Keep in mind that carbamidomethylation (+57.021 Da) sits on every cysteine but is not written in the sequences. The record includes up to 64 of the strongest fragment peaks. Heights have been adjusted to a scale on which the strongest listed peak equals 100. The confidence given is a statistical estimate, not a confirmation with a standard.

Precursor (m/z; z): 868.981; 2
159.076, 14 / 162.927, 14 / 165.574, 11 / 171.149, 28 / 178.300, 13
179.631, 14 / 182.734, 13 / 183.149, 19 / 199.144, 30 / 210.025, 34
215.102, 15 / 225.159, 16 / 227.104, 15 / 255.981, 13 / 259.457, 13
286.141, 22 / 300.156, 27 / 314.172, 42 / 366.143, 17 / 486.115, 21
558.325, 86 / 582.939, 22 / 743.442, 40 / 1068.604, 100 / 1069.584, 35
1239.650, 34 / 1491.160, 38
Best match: VVDALGNPIDGKGPLGSK 90%
Modified residues: none | Calculated monoisotopic mass: 1735.9468 Da | Cleavages seen: 5 of 17 | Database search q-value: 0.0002 | Measured neutral mass: 1735.947 Da
Interpreted peaks: {"y11": 1068.60, "y6": 558.33, "b3": 314.17, "y8": 743.44, "b2": 199.14, "a2": 171.15, "int DAL": 300.16, "int VDA": 286.14, "int VD": 215.10}

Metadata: Sample details: organism: Carassius carassius. The sample was digested using trypsin. MS instrument: Q Exactive.